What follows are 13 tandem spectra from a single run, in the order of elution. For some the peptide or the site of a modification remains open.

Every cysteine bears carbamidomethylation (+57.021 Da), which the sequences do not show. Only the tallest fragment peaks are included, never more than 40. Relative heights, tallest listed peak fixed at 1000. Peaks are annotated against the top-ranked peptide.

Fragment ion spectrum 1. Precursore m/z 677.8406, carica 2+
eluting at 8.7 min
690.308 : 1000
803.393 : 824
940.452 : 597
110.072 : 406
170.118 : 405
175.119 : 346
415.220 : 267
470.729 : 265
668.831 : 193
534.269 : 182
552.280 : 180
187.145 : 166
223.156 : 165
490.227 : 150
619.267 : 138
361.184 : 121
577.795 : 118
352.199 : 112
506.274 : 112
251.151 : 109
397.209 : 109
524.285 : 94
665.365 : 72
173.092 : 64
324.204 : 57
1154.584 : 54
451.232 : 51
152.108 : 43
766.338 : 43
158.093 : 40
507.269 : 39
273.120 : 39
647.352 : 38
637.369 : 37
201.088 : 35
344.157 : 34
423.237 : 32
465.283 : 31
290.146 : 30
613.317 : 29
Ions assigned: y1+ (175.119), y2+ (290.146), y3+ (361.184), y4+ (490.227), y5+ (619.267), y6+ (690.308), y7+ (803.393), y8+ (940.452), y8++ (470.729), y9+ (1154.584), y9++ (577.795), y10++ (613.317), b2+ (201.088), b3+ (415.220), b4+ (552.280), b5+ (665.365), y1-NH3+ (158.093), y2-NH3+ (273.120), y3-NH3+ (344.157), b3-H2O+ (397.209), b4-H2O+ (534.269), b5-H2O+ (647.352), a2+ (173.092), a4+ (524.285), a5+ (637.369), p-H2O++ (668.831), int HI-CO (223.156), int HI (251.151), int K[hydroxyisobutyryl]H-CO (324.204), int K[hydroxyisobutyryl]H (352.199), int AK[hydroxyisobutyryl]H (423.237), int HIAE (451.232), int K[hydroxyisobutyryl]HI (465.283), H immonium (110.072)
Proposed peptide: EAK[hydroxyisobutyryl]HIAEEADR
Estimated confidence: 0.90

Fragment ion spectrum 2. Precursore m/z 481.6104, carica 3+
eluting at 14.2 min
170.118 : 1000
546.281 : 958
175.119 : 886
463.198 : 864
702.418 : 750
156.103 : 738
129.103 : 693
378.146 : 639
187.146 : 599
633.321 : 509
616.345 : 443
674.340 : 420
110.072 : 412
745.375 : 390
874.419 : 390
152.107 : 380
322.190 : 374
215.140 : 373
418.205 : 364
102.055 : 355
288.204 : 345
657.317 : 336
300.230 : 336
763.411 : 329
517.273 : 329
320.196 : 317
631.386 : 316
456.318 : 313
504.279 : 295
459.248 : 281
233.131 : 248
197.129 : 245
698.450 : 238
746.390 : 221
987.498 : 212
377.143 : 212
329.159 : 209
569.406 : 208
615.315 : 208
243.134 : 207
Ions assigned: y1+ (175.119), y2+ (322.190), y3+ (459.248), y4+ (546.281), y5+ (674.340), y6+ (745.375), y7+ (874.419), y8+ (987.498), b3+ (456.318), b4+ (569.406), b5+ (698.450), y5-NH3+ (657.317), y5-NH3++ (329.159), E immonium (102.055), H immonium (110.072)
Proposed peptide: KK[hydroxyisobutyryl]LLEAQSHFR
Estimated confidence: 0.75
Other possibilities: K[hydroxyisobutyryl]KLLEAQSHFR (0.15)
Too few site-determining ions to place the modification firmly.

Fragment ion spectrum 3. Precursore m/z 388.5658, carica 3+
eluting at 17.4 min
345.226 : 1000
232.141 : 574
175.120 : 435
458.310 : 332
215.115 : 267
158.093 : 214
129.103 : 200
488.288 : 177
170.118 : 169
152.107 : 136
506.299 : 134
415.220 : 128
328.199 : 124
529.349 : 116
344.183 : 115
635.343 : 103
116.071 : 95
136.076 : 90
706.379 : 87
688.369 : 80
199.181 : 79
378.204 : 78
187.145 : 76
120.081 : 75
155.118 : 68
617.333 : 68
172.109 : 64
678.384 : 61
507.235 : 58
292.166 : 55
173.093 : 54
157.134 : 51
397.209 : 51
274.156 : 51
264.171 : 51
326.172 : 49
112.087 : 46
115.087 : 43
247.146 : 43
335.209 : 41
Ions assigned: y1+ (175.120), y2+ (232.141), y3+ (345.226), y4+ (458.310), y5+ (529.349), b2+ (292.166), b3+ (506.299), b4+ (635.343), b5+ (706.379), y1-NH3+ (158.093), y2-NH3+ (215.115), y3-NH3+ (328.199), b2-H2O+ (274.156), b3-H2O+ (488.288), b4-H2O+ (617.333), b5-H2O+ (688.369), a2+ (264.171), a5+ (678.384), int K[hydroxyisobutyryl]E-H2O (326.172), int K[hydroxyisobutyryl]E (344.183), int YK[hydroxyisobutyryl] (378.204), int K[hydroxyisobutyryl]EA-H2O (397.209), int K[hydroxyisobutyryl]EA (415.220), R-NH3 immonium (112.087), Y immonium (136.076)
Proposed peptide: KYK[hydroxyisobutyryl]EALLGR
Estimated confidence: 0.90

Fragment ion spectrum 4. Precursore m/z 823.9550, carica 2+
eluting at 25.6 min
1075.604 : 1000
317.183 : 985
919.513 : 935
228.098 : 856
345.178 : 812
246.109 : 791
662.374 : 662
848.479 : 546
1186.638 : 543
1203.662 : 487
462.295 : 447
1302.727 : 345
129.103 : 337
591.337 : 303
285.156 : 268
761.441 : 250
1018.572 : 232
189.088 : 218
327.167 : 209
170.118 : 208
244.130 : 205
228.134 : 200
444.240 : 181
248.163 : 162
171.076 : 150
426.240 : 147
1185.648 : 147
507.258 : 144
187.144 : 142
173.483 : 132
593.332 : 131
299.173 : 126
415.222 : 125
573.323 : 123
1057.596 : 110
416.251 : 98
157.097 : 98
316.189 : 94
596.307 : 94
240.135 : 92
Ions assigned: y2+ (248.163), y3+ (462.295), y4+ (591.337), y5+ (662.374), y6+ (761.441), y7+ (848.479), y8+ (919.513), y9+ (1018.572), y10+ (1075.604), y11+ (1203.662), y12+ (1302.727), b2+ (189.088), b3+ (246.109), b4+ (345.178), y1-H2O+ (129.103), y4-H2O+ (573.323), y10-H2O+ (1057.596), y11-H2O+ (1185.648), y11-NH3+ (1186.638), y11-H2O++ (593.332), b2-H2O+ (171.076), b3-H2O+ (228.098), b4-H2O+ (327.167), b5-H2O+ (426.240), a4+ (317.183), int GV (157.097), int VQ (228.134), int SGV (244.130), int VQG (285.156), int K[hydroxyisobutyryl]T (316.189), int AEK[hydroxyisobutyryl] (415.222)
Proposed peptide: TSGVVQGVASVAEK[hydroxyisobutyryl]TK
Estimated confidence: 0.90

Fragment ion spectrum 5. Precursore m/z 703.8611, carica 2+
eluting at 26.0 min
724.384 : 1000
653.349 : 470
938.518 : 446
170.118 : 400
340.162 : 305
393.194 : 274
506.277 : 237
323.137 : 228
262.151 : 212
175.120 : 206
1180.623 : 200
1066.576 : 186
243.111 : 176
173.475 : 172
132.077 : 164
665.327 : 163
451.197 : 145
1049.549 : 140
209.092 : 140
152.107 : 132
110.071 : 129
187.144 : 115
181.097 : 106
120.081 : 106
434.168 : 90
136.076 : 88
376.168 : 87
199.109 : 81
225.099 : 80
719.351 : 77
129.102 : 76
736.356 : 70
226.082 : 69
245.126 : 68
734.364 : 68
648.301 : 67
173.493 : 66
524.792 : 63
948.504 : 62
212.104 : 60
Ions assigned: y1+ (175.120), y2+ (262.151), y3+ (393.194), y4+ (506.277), y5+ (653.349), y6+ (724.384), y7+ (938.518), y8+ (1066.576), y9+ (1180.623), y2-NH3+ (245.126), y3-NH3+ (376.168), y8-NH3+ (1049.549), y8-H2O++ (524.792), b2-H2O+ (209.092), b3-H2O+ (323.137), b4-H2O+ (451.197), b5-H2O+ (665.327), a2+ (199.109), int PN (212.104), int NQ (243.111), int PNQ (340.162), F immonium (120.081)
Proposed peptide: EPNQK[hydroxyisobutyryl]AFLMSR
Estimated confidence: 0.90

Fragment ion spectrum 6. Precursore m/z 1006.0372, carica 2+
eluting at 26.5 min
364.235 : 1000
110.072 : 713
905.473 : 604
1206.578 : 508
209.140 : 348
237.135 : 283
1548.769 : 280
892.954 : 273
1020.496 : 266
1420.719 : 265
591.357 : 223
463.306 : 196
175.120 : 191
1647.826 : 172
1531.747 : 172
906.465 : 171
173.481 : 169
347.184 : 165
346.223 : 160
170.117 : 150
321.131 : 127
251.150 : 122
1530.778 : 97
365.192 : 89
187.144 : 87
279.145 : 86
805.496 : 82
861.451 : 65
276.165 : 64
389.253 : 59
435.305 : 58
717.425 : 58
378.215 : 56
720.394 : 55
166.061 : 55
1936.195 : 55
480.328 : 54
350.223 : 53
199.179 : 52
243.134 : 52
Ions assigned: y1+ (175.120), y2+ (276.165), y3+ (389.253), y6+ (720.394), y8+ (905.473), y9+ (1020.496), y10+ (1206.578), y12+ (1548.769), y13+ (1647.826), y14++ (892.954), b3+ (364.235), b4+ (463.306), b5+ (591.357), b6+ (805.496), b11+ (1420.719), y12-H2O+ (1530.778), y12-NH3+ (1531.747), b3-H2O+ (346.223), a2+ (199.179), a4+ (435.305), int HV-CO (209.140), int HV (237.135), int IH (251.150), int HVQ (365.192), H immonium (110.072)
Proposed peptide: LIHVQK[hydroxyisobutyryl]WN[Deamidated]GQETTLTR
Estimated confidence: 0.90

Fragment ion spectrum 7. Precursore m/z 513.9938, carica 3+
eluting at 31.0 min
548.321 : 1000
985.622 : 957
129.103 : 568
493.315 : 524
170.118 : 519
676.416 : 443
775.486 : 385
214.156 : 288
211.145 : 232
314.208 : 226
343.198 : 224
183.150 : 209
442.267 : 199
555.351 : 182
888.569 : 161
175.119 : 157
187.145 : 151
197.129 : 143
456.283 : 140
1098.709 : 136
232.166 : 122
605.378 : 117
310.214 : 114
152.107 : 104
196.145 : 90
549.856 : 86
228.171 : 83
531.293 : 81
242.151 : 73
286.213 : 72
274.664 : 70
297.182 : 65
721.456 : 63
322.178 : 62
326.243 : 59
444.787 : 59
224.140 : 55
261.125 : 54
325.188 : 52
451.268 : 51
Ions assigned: y1+ (175.119), y3+ (451.268), y4+ (548.321), y4++ (274.664), y5+ (676.416), y6+ (775.486), y7+ (888.569), y7++ (444.787), y8+ (985.622), y8++ (493.315), y9+ (1098.709), y9++ (549.856), b2+ (314.208), b3+ (442.267), b4+ (555.351), y4-NH3+ (531.293), y10-NH3++ (605.378), b2-NH3+ (297.182), a2+ (286.213), int LP-CO (183.150), int LP (211.145), int QL-CO (214.156), int VK (228.171), int QL (242.151), int PY (261.125), int PLV (310.214), int K[hydroxyisobutyryl]Q (343.198), int K[hydroxyisobutyryl]QL (456.283)
Proposed peptide: VK[hydroxyisobutyryl]QLPLVKPYLR
Estimated confidence: 0.90

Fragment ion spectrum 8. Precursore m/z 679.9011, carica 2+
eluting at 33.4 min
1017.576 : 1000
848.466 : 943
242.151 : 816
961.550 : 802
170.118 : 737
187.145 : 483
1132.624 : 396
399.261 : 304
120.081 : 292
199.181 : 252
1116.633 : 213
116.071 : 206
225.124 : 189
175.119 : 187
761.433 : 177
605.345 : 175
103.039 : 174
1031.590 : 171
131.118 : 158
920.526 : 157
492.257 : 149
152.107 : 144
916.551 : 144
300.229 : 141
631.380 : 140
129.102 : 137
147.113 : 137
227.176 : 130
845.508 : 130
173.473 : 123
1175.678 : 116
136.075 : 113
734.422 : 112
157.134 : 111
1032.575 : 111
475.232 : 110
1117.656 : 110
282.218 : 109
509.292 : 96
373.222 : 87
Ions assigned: y1+ (175.119), y3+ (373.222), y5+ (734.422), y7+ (920.526), y8+ (1017.576), y8++ (509.292), b2+ (242.151), b2-NH3+ (225.124), F immonium (120.081)
Proposed peptide: LQVPSVFK[hydroxyisobutyryl]PTR isolated at M+1
Estimated confidence: 0.90

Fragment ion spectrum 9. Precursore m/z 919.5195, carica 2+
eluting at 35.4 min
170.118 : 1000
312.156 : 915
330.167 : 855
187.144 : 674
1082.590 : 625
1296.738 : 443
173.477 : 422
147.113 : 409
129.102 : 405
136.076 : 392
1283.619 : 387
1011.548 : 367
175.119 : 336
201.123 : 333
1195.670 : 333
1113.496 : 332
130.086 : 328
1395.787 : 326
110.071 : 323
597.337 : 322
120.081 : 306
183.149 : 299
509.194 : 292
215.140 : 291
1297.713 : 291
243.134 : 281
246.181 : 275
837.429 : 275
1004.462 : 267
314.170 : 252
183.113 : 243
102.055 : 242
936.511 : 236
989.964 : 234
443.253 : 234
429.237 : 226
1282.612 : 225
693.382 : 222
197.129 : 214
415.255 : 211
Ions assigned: y1+ (147.113), y2+ (246.181), y5+ (597.337), y8+ (1011.548), y9+ (1082.590), y10+ (1195.670), y11+ (1296.738), y12+ (1395.787), b2+ (201.123), b3+ (330.167), b4+ (443.253), y1-H2O+ (129.102), y1-NH3+ (130.086), b2-H2O+ (183.113), b3-H2O+ (312.156), a4+ (415.255), int TL-CO (187.144), int TL-H2O (197.129), int TL (215.140), int EI (243.134), int VDV (314.170), int SEIV (429.237), E immonium (102.055), H immonium (110.071)
Proposed peptide: LSEIVTLAK[hydroxyisobutyryl]EAHVDVK
Estimated confidence: 0.85

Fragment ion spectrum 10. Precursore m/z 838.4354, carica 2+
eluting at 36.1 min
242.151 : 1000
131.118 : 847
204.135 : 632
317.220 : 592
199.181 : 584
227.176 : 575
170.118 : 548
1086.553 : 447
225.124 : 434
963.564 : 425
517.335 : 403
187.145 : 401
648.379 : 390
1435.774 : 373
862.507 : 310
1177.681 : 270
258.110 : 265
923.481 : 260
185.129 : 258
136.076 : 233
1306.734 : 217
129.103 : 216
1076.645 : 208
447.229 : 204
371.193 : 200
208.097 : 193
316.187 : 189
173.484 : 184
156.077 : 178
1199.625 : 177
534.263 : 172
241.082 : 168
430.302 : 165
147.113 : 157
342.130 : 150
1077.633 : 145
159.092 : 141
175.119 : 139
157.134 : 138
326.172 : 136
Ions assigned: y1+ (175.119), y7+ (923.481), y8+ (1086.553), y9+ (1199.625), b2+ (185.129), a2+ (157.134), Y immonium (136.076)
Proposed peptide: LAEYLYANK[hydroxyisobutyryl]MAFR
Estimated confidence: 0.35

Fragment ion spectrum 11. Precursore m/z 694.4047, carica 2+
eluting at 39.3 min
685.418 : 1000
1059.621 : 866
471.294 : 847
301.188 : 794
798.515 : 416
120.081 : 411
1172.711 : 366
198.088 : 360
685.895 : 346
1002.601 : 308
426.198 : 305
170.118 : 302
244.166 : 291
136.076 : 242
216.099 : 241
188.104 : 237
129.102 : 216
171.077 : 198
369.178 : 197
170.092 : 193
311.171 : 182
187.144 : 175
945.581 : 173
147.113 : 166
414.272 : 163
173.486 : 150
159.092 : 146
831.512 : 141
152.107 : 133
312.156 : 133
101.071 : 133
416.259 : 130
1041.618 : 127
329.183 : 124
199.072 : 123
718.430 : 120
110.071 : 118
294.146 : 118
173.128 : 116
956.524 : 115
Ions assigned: y1+ (147.113), y2+ (244.166), y3+ (301.188), y4+ (414.272), y5+ (471.294), y7+ (798.515), y8+ (945.581), y9+ (1002.601), y10+ (1059.621), y11+ (1172.711), b2+ (216.099), b3+ (329.183), y1-H2O+ (129.102), b2-H2O+ (198.088), b2-NH3+ (199.072), b3-H2O+ (311.171), b3-NH3+ (312.156), b4-NH3+ (369.178), b5-NH3+ (426.198), b9-H2O+ (956.524), a1+ (101.071), a2+ (188.104), p-NH3++ (685.895), F immonium (120.081)
Proposed peptide: QSLGGFLK[hydroxyisobutyryl]GLGPK
Estimated confidence: 0.90

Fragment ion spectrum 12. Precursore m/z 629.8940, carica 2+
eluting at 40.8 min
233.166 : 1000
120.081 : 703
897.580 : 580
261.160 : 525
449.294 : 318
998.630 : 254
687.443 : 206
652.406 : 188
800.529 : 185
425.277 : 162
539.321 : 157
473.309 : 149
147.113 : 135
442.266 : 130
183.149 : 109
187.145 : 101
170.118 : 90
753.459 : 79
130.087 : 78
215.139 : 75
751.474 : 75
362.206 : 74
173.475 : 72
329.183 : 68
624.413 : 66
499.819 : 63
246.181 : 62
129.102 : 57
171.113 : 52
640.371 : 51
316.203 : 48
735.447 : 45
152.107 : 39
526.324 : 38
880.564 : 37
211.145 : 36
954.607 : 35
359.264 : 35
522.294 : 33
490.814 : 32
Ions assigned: y1+ (147.113), y2+ (246.181), y3+ (359.264), y4+ (473.309), y5+ (687.443), y6+ (800.529), y7+ (897.580), y7++ (449.294), y8+ (998.630), y8++ (499.819), b2+ (261.160), b3+ (362.206), y1-H2O+ (129.102), y1-NH3+ (130.087), y7-NH3+ (880.564), y8-H2O++ (490.814), a2+ (233.166), int PL-CO (183.149), int LT-CO (187.145), int PL (211.145), int LT (215.139), int K[hydroxyisobutyryl]N (329.183), int PLK[hydroxyisobutyryl] (425.277), int LK[hydroxyisobutyryl]N (442.266), int TPLK[hydroxyisobutyryl] (526.324), int PLK[hydroxyisobutyryl]N (539.321), int PLK[hydroxyisobutyryl]NL (652.406), int PLK[hydroxyisobutyryl]NLV (751.474), F immonium (120.081)
Proposed peptide: FLTPLK[hydroxyisobutyryl]NLVK
Estimated confidence: 0.90

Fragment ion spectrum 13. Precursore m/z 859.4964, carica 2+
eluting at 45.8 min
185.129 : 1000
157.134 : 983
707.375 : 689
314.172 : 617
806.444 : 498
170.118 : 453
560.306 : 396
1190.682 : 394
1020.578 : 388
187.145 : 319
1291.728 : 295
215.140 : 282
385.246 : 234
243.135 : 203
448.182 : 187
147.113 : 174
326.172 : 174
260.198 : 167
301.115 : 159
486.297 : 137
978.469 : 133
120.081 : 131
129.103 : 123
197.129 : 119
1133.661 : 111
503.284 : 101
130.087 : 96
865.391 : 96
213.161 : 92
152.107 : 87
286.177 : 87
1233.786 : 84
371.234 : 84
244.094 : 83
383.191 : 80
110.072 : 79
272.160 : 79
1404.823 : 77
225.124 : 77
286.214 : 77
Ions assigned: y1+ (147.113), y2+ (260.198), y4+ (503.284), y5+ (560.306), y6+ (707.375), y7+ (806.444), y8+ (1020.578), y9+ (1133.661), y10+ (1190.682), y11+ (1291.728), y12+ (1404.823), b2+ (185.129), b3+ (314.172), y1-H2O+ (129.103), y1-NH3+ (130.087), y3-H2O+ (371.234), a2+ (157.134), a3+ (286.177), int LT-CO (187.145), int LT-H2O (197.129), int LT (215.140), int LE-H2O (225.124), int LE (243.135), int NE (244.094), int LTG (272.160), int GNE (301.115), int GLK[hydroxyisobutyryl] (385.246), int FGNE (448.182), int TGLK[hydroxyisobutyryl] (486.297), F immonium (120.081)
Proposed peptide: ALELTGLK[hydroxyisobutyryl]VFGNEIK
Estimated confidence: 0.90

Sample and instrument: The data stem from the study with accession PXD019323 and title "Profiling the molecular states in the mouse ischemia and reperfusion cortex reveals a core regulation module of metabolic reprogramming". Sampled organism(s): Mus musculus. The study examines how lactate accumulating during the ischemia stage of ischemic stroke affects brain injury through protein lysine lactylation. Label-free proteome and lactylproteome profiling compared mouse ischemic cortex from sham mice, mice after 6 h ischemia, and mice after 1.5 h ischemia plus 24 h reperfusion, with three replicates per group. Brain tissue lysed in 8 M urea, reduced, alkylated, trypsin digested; lactylpeptides enriched with pan anti-lactyllysine antibody beads; nanoLC (EASY-nLC 1000, 15 cm C18) on Q Exactive Plus, DDA top 12. The protease used was trypsin. Fragmentation by HCD; spectra measured on Q Exactive Plus.